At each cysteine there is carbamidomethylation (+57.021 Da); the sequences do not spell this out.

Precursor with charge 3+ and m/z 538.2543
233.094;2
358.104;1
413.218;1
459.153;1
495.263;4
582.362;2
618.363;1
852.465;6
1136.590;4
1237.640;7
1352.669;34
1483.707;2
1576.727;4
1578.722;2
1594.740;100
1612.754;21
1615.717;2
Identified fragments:
ion	m/z
y10	1352.669
precursor	1612.754
y9	1237.640
y6	852.465
y7^2	495.263
y8	1136.590
y11	1483.707
a2	233.094
b3-H2O	358.104
b4-H2O	459.153
y9^3	413.218
y4	618.363
Match: EMDTFHPHK[hydroxyisobutyryl]QTR - 0.85; other - 0.15
Modifications: hydroxyisobutyrylation on K9
Elemental formula: C69H105N21O22S
Calculated mass: 1611.7464 Da
Precursor mass error: -3.3 ppm
Intensity explained: 44%
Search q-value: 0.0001
From protein: Nidogen-1 (Nid1, P10493)
Position in protein: 1181-1192
Order not fixed by the main ion series: P7-H8, K9-R12

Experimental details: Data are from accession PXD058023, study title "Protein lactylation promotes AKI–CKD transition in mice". Species sampled: Mus musculus. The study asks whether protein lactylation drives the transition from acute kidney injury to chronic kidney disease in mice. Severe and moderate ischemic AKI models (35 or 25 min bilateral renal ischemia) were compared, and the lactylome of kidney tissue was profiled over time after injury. Kidney tissue ground in liquid nitrogen and lysed in 8 M urea with deacetylase inhibitors (NAM, TSA). Proteins reduced with DTT, alkylated with iodoacetamide and digested with trypsin. Lactyl-lysine peptides enriched, analysed by LC-MS/MS on a timsTOF Pro. Conditions of this sample: material: kidney. The peptides result from digestion with trypsin. MS/MS acquired on timsTOF Pro. Fragment m/z values are singly charged equivalents where a charge could be assigned, and as recorded otherwise.